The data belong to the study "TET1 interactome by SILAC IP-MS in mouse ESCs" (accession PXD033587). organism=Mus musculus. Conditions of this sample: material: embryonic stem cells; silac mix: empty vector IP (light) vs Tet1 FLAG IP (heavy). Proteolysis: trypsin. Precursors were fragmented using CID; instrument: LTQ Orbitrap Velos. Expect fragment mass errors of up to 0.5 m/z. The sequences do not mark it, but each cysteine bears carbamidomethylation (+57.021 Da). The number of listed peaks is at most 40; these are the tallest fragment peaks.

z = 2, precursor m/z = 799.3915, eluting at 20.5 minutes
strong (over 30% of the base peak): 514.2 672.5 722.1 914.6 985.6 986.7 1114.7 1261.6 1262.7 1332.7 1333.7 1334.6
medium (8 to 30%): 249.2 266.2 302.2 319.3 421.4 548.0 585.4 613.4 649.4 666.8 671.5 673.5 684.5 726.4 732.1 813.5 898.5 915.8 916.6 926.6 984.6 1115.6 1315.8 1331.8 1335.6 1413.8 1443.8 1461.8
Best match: HQAFEAELSANQSR[Label:13C(6)15N(4)], 99%
Bonds covered: 9 of 13
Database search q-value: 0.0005
Protein's organism: Mus musculus
Observed mass: 1596.768 Da
Order not fixed by the main ion series: H1-Q2, A10-S13
Labelled peaks: 249.2 -> b2-NH3, 266.2 -> b2, 319.3 -> b3-H2O, 585.4 -> y5, 613.4 -> b5, 666.8 -> y12^2, 672.5 -> y6, 673.5 -> y6 iso1, 684.5 -> b6, 722.1 -> y13-H2O^2, 813.5 -> b7, 898.5 -> a8, 914.6 -> y8, 915.8 -> y8 iso1, 926.6 -> b8, 985.6 -> y9, 986.7 -> y9 iso1, 1114.7 -> y10, 1115.6 -> y10 iso1, 1261.6 -> y11, 1262.7 -> y11 iso1, 1315.8 -> y12-NH3, 1332.7 -> y12, 1333.7 -> y12 iso1, 1413.8 -> b13, 1443.8 -> y13-NH3